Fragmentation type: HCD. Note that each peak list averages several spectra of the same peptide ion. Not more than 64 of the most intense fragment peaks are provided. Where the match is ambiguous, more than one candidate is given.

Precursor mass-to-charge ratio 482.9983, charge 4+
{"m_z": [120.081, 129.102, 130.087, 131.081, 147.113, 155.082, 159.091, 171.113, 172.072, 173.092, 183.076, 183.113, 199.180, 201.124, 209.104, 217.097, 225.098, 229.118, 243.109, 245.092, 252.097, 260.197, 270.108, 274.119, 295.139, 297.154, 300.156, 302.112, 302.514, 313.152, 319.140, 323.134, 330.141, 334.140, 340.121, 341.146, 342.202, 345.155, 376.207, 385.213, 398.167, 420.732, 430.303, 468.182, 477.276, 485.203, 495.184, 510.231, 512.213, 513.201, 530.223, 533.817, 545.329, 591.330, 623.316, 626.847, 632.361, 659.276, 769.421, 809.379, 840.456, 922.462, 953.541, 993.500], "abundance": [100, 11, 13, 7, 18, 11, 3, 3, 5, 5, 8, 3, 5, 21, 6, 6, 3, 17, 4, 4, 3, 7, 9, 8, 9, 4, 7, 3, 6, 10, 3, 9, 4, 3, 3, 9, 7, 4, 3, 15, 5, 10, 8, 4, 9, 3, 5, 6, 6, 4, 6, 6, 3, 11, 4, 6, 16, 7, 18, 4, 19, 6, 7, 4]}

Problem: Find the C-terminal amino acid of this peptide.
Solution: The residue is lysine (K).

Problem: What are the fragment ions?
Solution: 120.081 [F immonium], 129.102 [y1-H2O], 130.087 [y1-NH3], 147.113 [y1], 171.113 [internal-GL], 172.072 [internal-GN], 173.092 [a2], 183.076 [b2-H2O], 201.124 [internal-DL-CO], 209.104 [internal-AH], 225.098 [internal-HS], 229.118 [internal-DL], 243.109 [internal-AGN], 260.197 [y2], 270.108 [b3-H2O], 300.156 [internal-ADL], 319.140 [internal-GNF], 330.141 [internal-SAGN], 334.140 [internal-FAD], 340.121 [internal-HSD], 341.146 [b4-H2O], 342.202 [internal-DLL], 376.207 [y7-H2O^2], 385.213 [y7^2], 398.167 [b5-H2O], 420.732 [y8^2], 430.303 [y4], 477.276 [y9^2], 512.213 [b6-H2O], 530.223 [b6], 533.817 [y10^2], 545.329 [y5], 591.330 [y11^2], 626.847 [y12^2], 632.361 [y6], 659.276 [b7-H2O], 769.421 [y7], 840.456 [y8], 953.541 [y9]

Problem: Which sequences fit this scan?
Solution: EASAGNFADLLAHSDGLIK
Reliability: very high, 99%

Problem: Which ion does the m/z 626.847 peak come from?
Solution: You are looking at y12^2 at m/z 626.847, which corresponds to the last 12 residues (ADLLAHSDGLIK), charge 2+.

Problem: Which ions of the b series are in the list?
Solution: b6.

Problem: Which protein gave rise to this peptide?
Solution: Glutaredoxin 2 (grxB, P0AC59), residues 127 to 145.